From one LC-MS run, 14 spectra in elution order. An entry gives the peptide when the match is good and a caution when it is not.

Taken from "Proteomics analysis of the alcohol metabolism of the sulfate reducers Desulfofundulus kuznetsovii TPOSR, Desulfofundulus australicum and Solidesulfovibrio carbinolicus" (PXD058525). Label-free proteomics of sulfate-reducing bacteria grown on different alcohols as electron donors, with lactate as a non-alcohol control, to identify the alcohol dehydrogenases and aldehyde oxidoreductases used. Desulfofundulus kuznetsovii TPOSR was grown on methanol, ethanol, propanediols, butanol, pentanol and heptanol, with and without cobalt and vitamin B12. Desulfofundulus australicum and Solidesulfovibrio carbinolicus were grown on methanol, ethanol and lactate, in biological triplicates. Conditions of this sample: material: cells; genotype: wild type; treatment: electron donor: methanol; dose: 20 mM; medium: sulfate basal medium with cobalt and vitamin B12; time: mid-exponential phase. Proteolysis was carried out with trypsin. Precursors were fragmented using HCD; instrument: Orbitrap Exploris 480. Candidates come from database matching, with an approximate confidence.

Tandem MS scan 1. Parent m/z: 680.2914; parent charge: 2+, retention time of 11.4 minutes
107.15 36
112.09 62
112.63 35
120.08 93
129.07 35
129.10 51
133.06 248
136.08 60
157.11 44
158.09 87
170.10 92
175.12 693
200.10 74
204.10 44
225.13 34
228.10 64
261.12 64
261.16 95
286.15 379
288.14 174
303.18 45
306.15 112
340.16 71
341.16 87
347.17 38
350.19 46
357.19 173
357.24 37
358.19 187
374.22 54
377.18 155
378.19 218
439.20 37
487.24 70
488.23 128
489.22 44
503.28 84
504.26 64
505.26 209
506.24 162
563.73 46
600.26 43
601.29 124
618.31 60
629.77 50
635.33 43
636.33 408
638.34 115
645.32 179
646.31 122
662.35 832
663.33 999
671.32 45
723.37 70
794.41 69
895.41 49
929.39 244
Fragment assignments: none made
Rank 1: unknown

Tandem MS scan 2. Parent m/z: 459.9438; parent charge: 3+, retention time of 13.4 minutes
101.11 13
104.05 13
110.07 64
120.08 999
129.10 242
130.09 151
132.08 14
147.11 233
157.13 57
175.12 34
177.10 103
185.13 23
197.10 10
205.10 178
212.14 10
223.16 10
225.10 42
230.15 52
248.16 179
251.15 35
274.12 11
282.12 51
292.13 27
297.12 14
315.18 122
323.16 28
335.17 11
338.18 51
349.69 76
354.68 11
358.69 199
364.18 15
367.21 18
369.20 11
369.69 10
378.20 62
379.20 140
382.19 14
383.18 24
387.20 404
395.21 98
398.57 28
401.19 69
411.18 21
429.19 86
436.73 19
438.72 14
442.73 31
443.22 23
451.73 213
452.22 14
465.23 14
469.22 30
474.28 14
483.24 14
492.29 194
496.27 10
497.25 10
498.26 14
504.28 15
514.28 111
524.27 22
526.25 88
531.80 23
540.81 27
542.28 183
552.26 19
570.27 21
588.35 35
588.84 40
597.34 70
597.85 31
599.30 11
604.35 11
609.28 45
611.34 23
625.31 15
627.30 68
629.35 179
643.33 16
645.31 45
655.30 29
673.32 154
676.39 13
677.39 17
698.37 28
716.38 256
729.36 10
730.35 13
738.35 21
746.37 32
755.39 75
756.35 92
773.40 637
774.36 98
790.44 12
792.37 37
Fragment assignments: none made
Rank 1: no reliable match
Some peaks fit a peptide that may have been co-isolated: FGSHLMTK/2 at m/z 460.74, with y1 at 147.11, b2 at 205.10, y2 at 248.16, b3 at 292.13, y3 at 379.20, b4 at 429.19, y4 at 492.29, b5 at 542.28, y5 at 629.35, b6 at 673.32, y6 at 716.38, y7 at 773.40, b7 at 774.36

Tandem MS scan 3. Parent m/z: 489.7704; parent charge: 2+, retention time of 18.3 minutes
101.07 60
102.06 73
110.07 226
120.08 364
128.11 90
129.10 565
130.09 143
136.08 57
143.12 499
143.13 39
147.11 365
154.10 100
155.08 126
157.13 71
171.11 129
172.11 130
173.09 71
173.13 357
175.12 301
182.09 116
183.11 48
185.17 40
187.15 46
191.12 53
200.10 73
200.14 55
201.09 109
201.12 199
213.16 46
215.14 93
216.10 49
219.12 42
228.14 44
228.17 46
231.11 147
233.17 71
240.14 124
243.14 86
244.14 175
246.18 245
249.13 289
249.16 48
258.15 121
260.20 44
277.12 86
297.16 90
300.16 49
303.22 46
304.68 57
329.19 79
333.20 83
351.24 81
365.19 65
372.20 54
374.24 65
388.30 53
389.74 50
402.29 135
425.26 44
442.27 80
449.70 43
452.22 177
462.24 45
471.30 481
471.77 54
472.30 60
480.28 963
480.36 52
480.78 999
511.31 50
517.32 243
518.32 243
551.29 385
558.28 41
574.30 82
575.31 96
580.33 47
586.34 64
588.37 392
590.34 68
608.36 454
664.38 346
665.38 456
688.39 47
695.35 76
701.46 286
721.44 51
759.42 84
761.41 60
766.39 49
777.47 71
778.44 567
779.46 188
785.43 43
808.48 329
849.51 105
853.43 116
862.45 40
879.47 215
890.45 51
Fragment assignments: y1 +K at 147.11, y3 +SM at 365.19, y4 +S at 452.22, y5 +V at 551.29, y6 +I at 664.38, y8 +TN at 879.47, b2 +VT at 201.12, y1-18 at 129.10, y1-17 at 130.09, b2-18 at 183.11, b3-18 at 297.16, a2 at 173.13
Rank 1: VTNIVSSMK
Reliability: 0.98
Close rivals: none found

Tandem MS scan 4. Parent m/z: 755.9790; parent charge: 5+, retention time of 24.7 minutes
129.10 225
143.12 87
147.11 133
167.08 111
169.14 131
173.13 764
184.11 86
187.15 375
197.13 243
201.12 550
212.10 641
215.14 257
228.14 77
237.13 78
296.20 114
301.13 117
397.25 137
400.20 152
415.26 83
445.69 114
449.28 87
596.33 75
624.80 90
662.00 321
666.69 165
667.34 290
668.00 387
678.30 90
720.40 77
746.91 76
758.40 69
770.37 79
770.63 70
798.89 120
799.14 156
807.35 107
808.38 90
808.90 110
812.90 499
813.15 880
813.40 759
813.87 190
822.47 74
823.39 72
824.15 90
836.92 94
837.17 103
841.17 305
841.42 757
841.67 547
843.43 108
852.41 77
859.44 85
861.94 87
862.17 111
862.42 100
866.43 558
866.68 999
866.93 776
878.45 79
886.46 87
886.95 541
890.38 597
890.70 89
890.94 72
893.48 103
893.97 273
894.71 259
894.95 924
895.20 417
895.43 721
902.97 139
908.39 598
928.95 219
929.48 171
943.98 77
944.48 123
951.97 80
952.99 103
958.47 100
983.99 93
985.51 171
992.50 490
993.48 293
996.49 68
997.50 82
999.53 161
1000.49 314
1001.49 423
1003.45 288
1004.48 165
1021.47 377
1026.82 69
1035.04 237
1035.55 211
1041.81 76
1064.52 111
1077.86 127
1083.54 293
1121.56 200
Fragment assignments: none made
Rank 1: not identified

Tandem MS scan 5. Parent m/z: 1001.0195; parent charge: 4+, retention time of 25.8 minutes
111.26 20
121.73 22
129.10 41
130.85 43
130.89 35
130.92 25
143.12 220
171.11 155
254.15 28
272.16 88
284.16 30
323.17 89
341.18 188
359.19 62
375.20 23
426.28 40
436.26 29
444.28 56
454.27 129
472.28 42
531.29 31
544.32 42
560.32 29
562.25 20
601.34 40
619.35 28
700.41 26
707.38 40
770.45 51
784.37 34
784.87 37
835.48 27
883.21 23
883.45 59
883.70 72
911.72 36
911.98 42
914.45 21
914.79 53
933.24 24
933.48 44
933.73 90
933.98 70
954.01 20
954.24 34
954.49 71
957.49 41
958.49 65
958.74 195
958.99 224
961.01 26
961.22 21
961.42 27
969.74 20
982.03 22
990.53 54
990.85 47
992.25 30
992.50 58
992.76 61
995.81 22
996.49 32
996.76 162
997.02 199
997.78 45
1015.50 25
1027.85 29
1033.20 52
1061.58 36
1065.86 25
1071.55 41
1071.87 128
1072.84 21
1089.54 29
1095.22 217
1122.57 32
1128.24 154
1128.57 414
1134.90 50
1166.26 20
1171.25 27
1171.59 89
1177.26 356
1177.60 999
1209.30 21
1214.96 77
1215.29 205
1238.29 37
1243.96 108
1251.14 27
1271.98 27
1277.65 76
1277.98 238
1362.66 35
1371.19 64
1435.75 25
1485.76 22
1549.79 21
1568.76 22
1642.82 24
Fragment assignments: none made
Rank 1: unknown

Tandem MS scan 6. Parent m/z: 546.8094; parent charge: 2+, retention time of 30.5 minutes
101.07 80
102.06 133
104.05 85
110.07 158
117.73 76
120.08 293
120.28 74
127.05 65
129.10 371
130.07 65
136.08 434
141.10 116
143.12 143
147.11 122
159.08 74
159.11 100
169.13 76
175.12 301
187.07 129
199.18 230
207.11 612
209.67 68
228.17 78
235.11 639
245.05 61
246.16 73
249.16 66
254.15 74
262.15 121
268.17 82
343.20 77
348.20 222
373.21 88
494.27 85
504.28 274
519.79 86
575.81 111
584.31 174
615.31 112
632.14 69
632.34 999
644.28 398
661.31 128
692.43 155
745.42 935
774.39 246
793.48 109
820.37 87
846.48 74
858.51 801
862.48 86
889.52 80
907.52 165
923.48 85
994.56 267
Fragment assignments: none made
Rank 1: no peptide assigned

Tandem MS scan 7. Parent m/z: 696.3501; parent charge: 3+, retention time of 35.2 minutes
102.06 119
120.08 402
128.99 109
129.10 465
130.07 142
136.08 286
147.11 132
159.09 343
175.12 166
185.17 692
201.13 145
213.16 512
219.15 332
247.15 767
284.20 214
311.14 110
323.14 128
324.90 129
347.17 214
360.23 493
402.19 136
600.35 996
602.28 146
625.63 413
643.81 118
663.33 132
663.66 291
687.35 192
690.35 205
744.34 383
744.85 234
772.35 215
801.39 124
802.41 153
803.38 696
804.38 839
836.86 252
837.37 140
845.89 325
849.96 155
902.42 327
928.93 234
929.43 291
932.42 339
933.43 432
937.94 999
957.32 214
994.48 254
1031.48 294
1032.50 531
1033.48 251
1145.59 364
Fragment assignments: none made
Rank 1: unassigned

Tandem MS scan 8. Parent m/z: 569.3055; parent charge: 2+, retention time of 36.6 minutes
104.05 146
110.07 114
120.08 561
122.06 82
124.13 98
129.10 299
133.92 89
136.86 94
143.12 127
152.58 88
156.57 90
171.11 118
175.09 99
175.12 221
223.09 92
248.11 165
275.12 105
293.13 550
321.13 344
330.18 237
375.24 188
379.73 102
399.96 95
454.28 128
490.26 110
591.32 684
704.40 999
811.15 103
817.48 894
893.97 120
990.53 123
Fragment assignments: none made
Rank 1: none found

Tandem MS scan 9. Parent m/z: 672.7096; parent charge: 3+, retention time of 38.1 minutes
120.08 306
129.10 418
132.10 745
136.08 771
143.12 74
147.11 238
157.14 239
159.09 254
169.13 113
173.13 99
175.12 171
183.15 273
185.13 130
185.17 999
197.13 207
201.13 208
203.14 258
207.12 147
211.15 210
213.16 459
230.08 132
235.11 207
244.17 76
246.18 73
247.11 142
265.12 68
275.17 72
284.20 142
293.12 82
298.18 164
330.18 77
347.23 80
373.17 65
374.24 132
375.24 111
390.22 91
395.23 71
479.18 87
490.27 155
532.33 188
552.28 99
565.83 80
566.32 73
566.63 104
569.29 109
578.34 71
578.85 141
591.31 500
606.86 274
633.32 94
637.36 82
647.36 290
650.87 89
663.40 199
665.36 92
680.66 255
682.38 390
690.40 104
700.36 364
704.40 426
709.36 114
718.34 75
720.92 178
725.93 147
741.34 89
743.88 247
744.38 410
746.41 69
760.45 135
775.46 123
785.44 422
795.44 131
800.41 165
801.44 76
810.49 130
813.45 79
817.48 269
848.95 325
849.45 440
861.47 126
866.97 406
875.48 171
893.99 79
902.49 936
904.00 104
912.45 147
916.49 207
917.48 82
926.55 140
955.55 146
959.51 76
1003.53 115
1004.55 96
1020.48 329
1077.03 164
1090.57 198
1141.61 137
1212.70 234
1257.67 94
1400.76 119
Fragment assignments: y1 +K at 147.11, y2 +V at 246.18, y3 +T at 347.23, y10^2 at 578.34, y11 +G at 1212.70, y11^2 at 606.86, y12^2 +L at 663.40, y13^2 +D at 720.92, y14^2 +E at 785.44, y15^2 +Y at 866.97, y16^2 +A at 902.49, b2 +VI at 213.16, b3 +A at 284.20, y1-18 at 129.10, a2 at 185.17, AYED internal at 479.18, imm Y at 136.08
Rank 1: VIAYEDLGPEAIRELTVK
Reliability: 0.99
Close rivals: none found

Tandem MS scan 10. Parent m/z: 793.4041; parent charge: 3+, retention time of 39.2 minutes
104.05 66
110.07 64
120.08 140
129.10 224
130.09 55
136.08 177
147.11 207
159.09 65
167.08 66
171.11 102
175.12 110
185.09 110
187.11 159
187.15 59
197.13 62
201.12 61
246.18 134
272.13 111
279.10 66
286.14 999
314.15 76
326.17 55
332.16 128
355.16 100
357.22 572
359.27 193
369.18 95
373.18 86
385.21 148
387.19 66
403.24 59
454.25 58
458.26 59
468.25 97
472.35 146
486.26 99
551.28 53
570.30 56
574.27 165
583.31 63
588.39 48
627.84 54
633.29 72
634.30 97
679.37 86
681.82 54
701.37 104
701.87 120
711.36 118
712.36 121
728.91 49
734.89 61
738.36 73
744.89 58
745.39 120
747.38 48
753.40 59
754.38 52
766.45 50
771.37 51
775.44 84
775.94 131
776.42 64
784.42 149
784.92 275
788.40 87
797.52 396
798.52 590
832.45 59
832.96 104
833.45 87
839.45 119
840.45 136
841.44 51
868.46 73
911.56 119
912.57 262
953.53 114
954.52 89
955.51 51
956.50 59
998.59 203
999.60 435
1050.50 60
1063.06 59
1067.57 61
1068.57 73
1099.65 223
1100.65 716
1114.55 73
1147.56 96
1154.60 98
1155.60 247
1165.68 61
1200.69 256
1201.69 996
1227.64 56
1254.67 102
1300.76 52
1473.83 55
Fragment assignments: none made
Rank 1: no reliable match
Some peaks fit a peptide that may have been co-isolated: LGDVTTSNPLDILVK/2 at m/z 792.95, with y1 at 147.11, b2 at 171.11, y2 at 246.18, b3 at 286.14, y3 at 359.27, b4 at 385.21, y4 at 472.35, b5 at 486.26, y7 at 797.52, y8 at 911.56, y9 at 998.59, y11 at 1200.69

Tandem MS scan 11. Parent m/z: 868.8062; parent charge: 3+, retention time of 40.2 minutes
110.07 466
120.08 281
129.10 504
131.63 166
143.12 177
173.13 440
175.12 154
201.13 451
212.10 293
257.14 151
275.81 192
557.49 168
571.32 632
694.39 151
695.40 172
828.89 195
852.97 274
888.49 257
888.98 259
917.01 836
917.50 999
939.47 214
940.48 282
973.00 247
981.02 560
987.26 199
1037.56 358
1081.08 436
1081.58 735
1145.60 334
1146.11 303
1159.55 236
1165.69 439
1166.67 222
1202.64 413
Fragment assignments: none made
Rank 1: none found

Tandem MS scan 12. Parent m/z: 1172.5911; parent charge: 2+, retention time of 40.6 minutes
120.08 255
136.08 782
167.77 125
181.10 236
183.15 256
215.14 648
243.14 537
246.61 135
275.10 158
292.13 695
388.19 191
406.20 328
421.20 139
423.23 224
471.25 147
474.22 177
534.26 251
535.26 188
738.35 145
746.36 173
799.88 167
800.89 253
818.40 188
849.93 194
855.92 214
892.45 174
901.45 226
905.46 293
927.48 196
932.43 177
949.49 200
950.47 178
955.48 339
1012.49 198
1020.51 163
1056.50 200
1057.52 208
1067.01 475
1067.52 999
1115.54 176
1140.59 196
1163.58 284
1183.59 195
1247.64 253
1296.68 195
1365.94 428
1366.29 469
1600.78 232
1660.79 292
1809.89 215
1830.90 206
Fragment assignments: none made
Rank 1: no confident match

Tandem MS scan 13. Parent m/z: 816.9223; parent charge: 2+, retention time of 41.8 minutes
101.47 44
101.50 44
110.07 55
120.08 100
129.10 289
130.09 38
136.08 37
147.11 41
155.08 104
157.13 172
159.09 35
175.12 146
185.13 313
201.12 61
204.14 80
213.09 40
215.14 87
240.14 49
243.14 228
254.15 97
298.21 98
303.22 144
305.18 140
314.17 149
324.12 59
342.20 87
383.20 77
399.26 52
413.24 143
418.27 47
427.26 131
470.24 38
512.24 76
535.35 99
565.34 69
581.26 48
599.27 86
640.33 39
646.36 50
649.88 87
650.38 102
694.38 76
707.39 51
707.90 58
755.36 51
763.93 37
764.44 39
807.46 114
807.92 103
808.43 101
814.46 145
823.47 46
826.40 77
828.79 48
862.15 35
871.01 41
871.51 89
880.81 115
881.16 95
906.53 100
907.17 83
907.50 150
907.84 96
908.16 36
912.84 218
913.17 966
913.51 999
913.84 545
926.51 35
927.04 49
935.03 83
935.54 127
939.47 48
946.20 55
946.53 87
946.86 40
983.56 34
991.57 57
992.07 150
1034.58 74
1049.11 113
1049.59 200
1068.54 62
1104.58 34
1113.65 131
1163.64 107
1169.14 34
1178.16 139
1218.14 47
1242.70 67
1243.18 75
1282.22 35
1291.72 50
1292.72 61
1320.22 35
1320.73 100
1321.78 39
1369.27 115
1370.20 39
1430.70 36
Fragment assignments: none made
Rank 1: no confident match

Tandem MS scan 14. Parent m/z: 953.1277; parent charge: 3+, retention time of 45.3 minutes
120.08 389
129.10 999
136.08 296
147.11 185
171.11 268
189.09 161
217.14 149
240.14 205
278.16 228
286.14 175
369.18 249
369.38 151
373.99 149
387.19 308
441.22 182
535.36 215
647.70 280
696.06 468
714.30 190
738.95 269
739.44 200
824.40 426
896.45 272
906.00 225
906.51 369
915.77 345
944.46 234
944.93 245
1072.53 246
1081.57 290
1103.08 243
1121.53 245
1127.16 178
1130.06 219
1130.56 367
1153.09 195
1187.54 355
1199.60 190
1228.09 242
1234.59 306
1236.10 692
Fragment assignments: none made
Rank 1: not identified